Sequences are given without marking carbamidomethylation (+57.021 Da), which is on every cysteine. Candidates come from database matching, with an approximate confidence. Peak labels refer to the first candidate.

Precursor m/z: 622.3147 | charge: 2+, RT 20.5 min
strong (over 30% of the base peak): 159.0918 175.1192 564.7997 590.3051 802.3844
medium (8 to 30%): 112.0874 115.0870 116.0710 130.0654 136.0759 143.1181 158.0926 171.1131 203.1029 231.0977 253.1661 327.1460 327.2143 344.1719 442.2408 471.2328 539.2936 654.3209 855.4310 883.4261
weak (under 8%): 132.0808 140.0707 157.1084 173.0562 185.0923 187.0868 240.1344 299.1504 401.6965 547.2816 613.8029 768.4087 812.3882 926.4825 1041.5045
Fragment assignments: y10++ = 564.7997, immonium W = 159.0918, y1 = 175.1192, y7 = 802.3844, y5 = 590.3051, immonium R-NH3 = 112.0874, b6 = 654.3209, y1-NH3 = 158.0926, b5 = 539.2936, internal GL-CO = 143.1181, y2-NH3 = 344.1719, b9 = 883.4261, internal GLR = 327.2143, b4 = 442.2408, a9 = 855.4310, internal GL = 171.1131, y8-NH3++ = 471.2328, b8 = 812.3882, y7++ = 401.6965, y1-H2O = 157.1084, p-NH3++ = 613.8029, b2 = 173.0562
Likeliest peptide: DGLRPDGTAWR
Estimated probability: 0.99
Modifications: none | Formula: C53H82N18O17 | Calculated mass: 1242.6105 Da | Precursor error: +3.5 ppm | Explained intensity: 77% | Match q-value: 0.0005 | Observed mass: 1242.615 Da | Order not fixed by the main ion series: L3-R4, G7-T8

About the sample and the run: The sample was digested using trypsin. Measurements were performed with Q Exactive as the instrument.